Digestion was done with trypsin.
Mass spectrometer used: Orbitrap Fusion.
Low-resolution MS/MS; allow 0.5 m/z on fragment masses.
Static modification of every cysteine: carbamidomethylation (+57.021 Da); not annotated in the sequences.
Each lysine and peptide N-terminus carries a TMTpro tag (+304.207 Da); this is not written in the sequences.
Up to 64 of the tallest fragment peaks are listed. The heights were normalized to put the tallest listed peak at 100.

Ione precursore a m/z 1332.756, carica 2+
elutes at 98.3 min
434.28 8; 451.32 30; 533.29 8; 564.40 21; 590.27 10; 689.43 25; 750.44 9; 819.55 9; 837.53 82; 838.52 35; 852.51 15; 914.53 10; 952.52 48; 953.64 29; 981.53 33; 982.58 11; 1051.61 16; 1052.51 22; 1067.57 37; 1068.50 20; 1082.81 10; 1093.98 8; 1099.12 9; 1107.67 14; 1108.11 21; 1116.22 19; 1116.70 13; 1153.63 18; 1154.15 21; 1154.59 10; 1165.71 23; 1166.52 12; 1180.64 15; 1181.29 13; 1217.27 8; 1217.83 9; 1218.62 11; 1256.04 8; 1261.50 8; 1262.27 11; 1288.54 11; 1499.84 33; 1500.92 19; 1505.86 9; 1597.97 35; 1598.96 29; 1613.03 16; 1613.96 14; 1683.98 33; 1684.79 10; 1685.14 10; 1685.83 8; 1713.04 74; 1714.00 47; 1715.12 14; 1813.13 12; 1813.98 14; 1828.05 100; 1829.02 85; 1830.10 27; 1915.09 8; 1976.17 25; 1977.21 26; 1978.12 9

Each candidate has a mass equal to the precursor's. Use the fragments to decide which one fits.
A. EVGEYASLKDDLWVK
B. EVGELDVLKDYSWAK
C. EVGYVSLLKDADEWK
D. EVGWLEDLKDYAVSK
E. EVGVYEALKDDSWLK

Candidate E.

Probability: 99%
Peaks accounted for:
* 434.28 = b1+
* 451.32 = y1+
* 533.29 = b2+
* 564.40 = y2+
* 590.27 = b3+
* 689.43 = b4+
* 750.44 = y3+ or y7++
* 819.55 = y4-H2O+
* 837.53 = y4+
* 838.52 = y4+ iso1
* 852.51 = b5+
* 914.53 = b11++
* 952.52 = y5+
* 953.64 = y5+ iso1
* 981.53 = b6+
* 982.58 = b6+ iso1
* 1052.51 = b7+
* 1067.57 = y6+
* 1068.50 = y6+ iso1
* 1116.22 = y14++
* 1165.71 = b8+
* 1166.52 = b8+ iso1
* 1499.84 = y7+
* 1500.92 = y7+ iso1
* 1597.97 = b9+
* 1598.96 = b9+ iso1
* 1613.03 = y8+
* 1613.96 = y8+ iso1
* 1683.98 = y9+
* 1684.79 = y9+ iso1
* 1713.04 = b10+
* 1714.00 = b10+ iso1
* 1813.13 = y10+
* 1813.98 = y10+ iso1
* 1828.05 = b11+
* 1829.02 = b11+ iso1
* 1915.09 = b12+
* 1976.17 = y11+
* 1977.21 = y11+ iso1